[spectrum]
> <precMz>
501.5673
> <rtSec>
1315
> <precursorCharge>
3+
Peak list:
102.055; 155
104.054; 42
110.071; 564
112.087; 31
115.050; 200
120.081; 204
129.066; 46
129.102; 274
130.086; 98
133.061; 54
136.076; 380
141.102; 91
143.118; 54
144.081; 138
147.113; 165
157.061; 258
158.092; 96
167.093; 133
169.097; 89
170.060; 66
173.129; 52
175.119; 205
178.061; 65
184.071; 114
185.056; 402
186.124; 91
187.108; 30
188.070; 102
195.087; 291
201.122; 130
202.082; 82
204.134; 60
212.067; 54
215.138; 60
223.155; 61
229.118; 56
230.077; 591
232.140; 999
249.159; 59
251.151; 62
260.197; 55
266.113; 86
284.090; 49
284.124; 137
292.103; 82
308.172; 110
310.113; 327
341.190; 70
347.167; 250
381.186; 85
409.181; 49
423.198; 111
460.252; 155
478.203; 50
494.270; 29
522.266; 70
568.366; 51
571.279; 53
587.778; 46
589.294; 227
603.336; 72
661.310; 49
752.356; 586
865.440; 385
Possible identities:
- NN[+0.9840]VDGHLYELDGR, 0.70
- N[+0.9840]NVDGHLYELDGR, 0.30
From protein: Ubiquitin carboxyl-terminal hydrolase isozyme L1 (UCHL1, P09936); Protein positions: 166-178; Neutral mass: 1501.680 Da
Peak annotations (first sequence):
102.055 → E immonium
110.071 → H immonium
112.087 → R-NH3 immonium
136.076 → Y immonium
158.092 → y1-NH3
167.093 → internal GH-CO
175.119 → y1
195.087 → internal GH
201.122 → internal LD-CO
202.082 → a2
212.067 → b2-H2O
223.155 → internal HL-CO
229.118 → internal LD
230.077 → b2
232.140 → y2
251.151 → internal HL
308.172 → internal GHL
310.113 → internal DGH
347.167 → y3
409.181 → internal VDGH
423.198 → internal DGHL
460.252 → y4
571.279 → y5-H2O
587.778 → y10++
589.294 → y5
752.356 → y6
865.440 → y7

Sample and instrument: The sample under study is from Homo sapiens. Experimental condition: run type: fraction series; material: post-mortem brain tissue; clinical group: dementia; fraction: ERLIC fraction 12. The method of fragmentation was HCD.